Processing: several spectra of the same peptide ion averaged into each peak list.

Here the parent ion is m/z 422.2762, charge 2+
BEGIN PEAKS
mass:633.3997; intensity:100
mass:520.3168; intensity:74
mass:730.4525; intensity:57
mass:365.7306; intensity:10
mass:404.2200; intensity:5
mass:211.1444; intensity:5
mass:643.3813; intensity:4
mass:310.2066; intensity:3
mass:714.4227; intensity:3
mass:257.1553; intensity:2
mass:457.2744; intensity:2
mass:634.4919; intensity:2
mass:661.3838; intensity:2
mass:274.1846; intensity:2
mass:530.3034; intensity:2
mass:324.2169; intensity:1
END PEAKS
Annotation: 274.1846 y2, 520.3168 y4, 633.3997 y5, 730.4525 y6, 365.7306 y6++, 211.1444 b2, 257.1553 y2-NH3, 404.2200 y3-NH3, 310.2066 internal PLV, 457.2744 internal PLVF
Proposed peptide: LPLVFVR
Posterior probability: 0.99
Modifications: none | Order not shown by the fragments: V4-F5, V6-R7

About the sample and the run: The sample was sourced from Zea mays. The peptide ions were fragmented by CID.